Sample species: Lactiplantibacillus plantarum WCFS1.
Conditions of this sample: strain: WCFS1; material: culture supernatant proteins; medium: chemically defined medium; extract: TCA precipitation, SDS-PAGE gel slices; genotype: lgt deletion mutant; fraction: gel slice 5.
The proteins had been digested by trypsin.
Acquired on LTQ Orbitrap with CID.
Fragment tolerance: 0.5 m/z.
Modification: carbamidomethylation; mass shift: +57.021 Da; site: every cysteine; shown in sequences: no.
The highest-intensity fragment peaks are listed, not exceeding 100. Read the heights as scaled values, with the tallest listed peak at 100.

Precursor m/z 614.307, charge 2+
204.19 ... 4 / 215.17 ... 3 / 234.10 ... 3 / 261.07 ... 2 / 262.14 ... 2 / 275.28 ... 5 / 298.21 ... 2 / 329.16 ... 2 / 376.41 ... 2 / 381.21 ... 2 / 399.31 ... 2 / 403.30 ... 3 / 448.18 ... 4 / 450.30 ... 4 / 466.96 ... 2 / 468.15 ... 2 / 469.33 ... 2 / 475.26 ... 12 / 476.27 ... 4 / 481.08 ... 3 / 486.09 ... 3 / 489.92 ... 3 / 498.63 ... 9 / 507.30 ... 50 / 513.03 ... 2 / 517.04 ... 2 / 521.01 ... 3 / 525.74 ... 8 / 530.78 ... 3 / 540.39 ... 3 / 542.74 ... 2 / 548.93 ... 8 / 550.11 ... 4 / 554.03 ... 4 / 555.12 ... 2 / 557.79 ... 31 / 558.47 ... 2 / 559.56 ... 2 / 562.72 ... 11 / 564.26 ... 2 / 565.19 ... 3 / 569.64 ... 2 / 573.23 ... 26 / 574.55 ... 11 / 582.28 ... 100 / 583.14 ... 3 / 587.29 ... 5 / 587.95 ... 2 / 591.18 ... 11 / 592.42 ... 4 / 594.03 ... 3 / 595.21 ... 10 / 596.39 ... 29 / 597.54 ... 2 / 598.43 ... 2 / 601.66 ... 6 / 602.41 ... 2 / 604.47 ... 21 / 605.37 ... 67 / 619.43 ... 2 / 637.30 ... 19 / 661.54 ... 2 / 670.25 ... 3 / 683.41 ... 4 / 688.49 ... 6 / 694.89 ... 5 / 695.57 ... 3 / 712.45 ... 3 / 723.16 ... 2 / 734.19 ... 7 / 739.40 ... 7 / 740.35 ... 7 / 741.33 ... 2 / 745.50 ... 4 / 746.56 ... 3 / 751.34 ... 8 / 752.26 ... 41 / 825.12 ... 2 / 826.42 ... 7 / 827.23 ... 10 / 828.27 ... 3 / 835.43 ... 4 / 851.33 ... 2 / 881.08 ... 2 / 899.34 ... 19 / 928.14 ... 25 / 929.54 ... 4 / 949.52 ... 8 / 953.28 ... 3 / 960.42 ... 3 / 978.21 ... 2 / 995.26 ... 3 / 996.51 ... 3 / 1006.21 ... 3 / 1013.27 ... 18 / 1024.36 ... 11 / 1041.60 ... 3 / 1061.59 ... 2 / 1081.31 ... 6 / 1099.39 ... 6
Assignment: LTNFDSM(ox)KAGK
Assignment confidence: firm, 99%
Formula: C52H86N14O18S | Calculated mass: 1226.5965 Da | Intensity explained: 39% | Protein match: Prophage P1 protein 2, mitogenic factor, cell surface lipoprotein (lp_0625, F9UL89) | Position in protein: 101-111 | Protein's organism: Lactiplantibacillus plantarum | Measured neutral mass: 1226.599 Da
Assignments:
y2	204.19
y4	403.30
y6	637.30
y7	752.26
y8	899.34
y9	1013.27
y9(2+)	507.30
y10(2+)	557.79
b2	215.17
b3	329.16
b5	591.18
b8	953.28
b9	1024.36
b5-18	573.23
a4	448.18
p-18(2+)	605.37